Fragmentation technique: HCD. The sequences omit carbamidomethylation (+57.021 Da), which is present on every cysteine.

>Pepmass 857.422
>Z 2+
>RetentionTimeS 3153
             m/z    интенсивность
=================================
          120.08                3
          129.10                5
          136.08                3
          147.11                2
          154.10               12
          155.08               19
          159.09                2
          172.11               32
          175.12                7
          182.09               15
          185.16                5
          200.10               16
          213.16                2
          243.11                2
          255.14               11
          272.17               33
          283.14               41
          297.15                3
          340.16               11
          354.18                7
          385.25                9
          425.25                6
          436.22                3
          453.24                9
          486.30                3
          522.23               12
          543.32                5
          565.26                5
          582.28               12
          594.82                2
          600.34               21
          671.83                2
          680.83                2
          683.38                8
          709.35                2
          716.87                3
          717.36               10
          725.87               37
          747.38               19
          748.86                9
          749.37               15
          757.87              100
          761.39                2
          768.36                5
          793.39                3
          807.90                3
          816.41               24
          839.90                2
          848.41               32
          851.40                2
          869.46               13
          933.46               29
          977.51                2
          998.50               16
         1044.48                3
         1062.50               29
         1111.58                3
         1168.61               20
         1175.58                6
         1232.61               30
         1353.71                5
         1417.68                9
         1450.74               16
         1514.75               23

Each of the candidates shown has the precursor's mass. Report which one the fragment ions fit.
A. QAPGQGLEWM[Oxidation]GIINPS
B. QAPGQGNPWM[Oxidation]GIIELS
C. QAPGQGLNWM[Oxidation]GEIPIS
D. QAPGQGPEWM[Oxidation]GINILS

Answer: A
b and y ion matches: 12 for A, 7 for B, 8 for C and 7 for D.

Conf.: 85%
Peak assignments:
- imm W, 159.09
- a2, 172.11
- b2-H2O, 182.09
- b2, 200.10
- int(GQG), 243.11
- b3, 297.15
- b4, 354.18
- b6-NH3, 522.23
- y5, 543.32
- y6, 600.34
- y7-CH4SO, 683.38
- y7, 747.38
- precursor-H2O^2, 848.41
- y8-CH4SO, 869.46
- y8, 933.46
- y9-CH4SO, 998.50
- y9-H2O, 1044.48
- y9, 1062.50
- y10-CH4SO, 1111.58
- y11-CH4SO, 1168.61
- y10, 1175.58
- y11, 1232.61
- y13, 1417.68
- y14-CH4SO, 1450.74
- y14, 1514.75